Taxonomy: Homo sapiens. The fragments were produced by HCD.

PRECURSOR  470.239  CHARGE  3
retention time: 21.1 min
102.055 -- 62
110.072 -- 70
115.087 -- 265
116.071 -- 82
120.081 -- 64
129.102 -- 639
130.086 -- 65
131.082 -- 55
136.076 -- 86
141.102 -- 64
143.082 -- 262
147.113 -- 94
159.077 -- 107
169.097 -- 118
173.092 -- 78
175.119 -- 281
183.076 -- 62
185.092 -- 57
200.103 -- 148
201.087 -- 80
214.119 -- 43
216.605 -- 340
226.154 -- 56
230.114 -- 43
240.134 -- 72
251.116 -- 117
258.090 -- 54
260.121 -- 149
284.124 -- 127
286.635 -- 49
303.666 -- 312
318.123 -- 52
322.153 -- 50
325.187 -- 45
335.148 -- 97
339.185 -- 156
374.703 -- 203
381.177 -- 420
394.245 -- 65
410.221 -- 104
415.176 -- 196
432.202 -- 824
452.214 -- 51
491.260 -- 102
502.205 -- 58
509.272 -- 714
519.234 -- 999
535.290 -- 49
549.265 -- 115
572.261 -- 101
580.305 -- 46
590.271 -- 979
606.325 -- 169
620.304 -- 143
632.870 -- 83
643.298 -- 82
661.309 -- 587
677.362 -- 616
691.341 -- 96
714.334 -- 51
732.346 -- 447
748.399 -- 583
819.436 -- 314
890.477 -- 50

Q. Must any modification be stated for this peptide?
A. Yes, carbamidomethylation on C13.

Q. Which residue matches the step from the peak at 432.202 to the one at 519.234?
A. A difference of 87.032 is observed; it matches serine (S), residue mass 87.032.

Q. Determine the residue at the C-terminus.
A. That is arginine (R).

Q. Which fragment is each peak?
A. 175.119 [y1] | 335.148 [y2] | 432.202 [y3] | 216.605 [y3^2+] | 519.234 [y4] | 260.121 [y4^2+] | 590.271 [y5] | 661.309 [y6] | 732.346 [y7] | 226.154 [b2] | 394.245 [b4] | 509.272 [b5] | 606.325 [b6] | 303.666 [b6^2+] | 677.362 [b7] | 339.185 [b7^2+] | 748.399 [b8] | 374.703 [b8^2+] | 819.436 [b9] | 410.221 [b9^2+] | 890.477 [b10] | 318.123 [y2-NH3] | 415.176 [y3-NH3] | 502.205 [y4-NH3] | 251.116 [y4-H2O^2+] | 572.261 [y5-H2O] | 286.635 [y5-H2O^2+] | 643.298 [y6-H2O] | 322.153 [y6-H2O^2+] | 714.334 [y7-H2O] | 491.260 [b5-H2O] | 115.087 [internal AA-CO] | 131.082 [internal AS-CO] | 141.102 [internal PA-CO] | 143.082 [internal AA] | 159.077 [internal AS] | 169.097 [internal PA] | 185.092 [internal SP] | 214.119 [internal AAA] | 230.114 [internal AAS] | 240.134 [internal PAA] | 258.090 [internal PC[+57.0215]] | 284.124 [internal PAD] | 381.177 [internal PPAD] | 452.214 [internal PADPA] | 549.265 [internal PPADPA]

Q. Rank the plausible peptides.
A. KPPADPAAAASPC[+57.0215]R
Reliability: 99%
Close rivals: nothing close